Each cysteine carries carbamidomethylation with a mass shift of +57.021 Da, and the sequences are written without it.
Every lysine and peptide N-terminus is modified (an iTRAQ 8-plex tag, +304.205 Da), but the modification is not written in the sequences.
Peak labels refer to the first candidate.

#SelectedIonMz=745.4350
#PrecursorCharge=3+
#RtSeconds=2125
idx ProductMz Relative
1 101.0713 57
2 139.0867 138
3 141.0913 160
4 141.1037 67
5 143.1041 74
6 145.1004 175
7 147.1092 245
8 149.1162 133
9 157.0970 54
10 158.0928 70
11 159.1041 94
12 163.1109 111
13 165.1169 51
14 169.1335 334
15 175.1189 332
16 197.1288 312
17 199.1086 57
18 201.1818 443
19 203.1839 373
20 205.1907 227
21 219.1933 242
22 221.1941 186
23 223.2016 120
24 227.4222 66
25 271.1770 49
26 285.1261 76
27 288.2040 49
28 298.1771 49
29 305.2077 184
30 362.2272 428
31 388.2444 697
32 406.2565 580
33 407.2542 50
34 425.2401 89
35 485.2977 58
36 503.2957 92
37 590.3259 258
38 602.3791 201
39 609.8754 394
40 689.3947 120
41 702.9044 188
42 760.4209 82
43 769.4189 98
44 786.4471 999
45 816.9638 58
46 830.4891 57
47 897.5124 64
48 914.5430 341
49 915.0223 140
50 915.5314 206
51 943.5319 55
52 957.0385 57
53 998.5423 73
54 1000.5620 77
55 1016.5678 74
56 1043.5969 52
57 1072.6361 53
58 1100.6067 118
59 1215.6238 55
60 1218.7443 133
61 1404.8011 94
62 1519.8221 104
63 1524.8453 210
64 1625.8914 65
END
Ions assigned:
175.1189 → y1 +R
288.2040 → y2 +L
503.2957 → y4 +SQ
590.3259 → y5 +S
689.3947 → y6 +V
786.4471 → y7 +P
1218.7443 → y8 +K
609.8754 → y8 2+
1404.8011 → y10 +AD
702.9044 → y10 2+
1519.8221 → y11 +D
760.4209 → y11 2+
816.9638 → y12 2+ +I
915.0223 → y14 2+ +PV
406.2565 → b1 +T
602.3791 → b3 +PV
830.4891 → b5 +ID
1016.5678 → b7 +AD
158.0928 → y1-NH3
271.1770 → y2-NH3
769.4189 → y7-NH3
485.2977 → b2-H2O
998.5423 → b7-H2O
425.2401 → internal PVID
101.0713 → immonium Q
915.5314 → y14 2+ M+1
Best candidate: TPVIDADKPVSSQLR
P(correct): 99%
Other possibilities: none
Calculated mass: 2233.2892 Da | Backbone bonds with an ion: 11 of 14

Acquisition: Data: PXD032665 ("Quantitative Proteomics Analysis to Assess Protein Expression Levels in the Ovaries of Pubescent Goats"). The biological source of the sample is Capra hircus. Sample conditions: strain: Anhui white goat; material: ovary; itraq mix: prepubertal and pubertal ovaries. Protease: trypsin. Source instrument: Q Exactive HF.